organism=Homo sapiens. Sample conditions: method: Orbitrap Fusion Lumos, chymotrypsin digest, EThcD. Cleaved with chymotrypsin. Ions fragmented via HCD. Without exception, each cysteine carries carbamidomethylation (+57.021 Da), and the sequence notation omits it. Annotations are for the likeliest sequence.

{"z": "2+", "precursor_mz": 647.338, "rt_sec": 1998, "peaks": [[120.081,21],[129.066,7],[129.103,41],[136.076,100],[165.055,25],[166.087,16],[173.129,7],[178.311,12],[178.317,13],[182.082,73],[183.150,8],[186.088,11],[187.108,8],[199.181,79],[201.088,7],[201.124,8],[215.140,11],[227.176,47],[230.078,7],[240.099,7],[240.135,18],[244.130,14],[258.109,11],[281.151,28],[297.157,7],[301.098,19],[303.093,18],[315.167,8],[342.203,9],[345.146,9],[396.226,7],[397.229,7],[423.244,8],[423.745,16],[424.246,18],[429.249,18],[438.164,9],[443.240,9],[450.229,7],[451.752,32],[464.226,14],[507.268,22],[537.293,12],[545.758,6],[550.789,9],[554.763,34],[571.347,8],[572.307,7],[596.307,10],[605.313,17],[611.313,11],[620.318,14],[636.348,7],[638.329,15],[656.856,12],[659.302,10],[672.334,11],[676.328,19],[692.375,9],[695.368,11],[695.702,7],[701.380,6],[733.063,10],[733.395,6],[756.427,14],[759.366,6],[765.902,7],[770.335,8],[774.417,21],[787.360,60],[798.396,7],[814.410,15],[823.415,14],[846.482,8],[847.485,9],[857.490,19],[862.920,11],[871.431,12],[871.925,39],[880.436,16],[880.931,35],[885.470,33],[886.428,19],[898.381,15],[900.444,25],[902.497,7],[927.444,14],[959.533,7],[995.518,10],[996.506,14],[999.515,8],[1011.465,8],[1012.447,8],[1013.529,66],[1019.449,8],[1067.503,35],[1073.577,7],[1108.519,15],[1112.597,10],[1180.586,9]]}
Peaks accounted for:
182.082 → y1
281.151 → y2
1067.503 → y9
1180.586 → y10
227.176 → b2
342.203 → b3
571.347 → b5
756.427 → b7
885.470 → b8
443.240 → b8²⁺
1013.529 → b9
507.268 → b9²⁺
1112.597 → b10
995.518 → b9-H2O
996.506 → b9-NH3
199.181 → a2
638.329 → prec-H2O²⁺
136.076 → imm(Y)
Peptide call: ILN[Deamidated]KTGQEQVY
Certainty: secure
Theoretical neutral mass: 1292.6612 Da; Cleavages seen: 8 of 10; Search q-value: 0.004; Stretches of unproven order: K4-T5, G6-Q7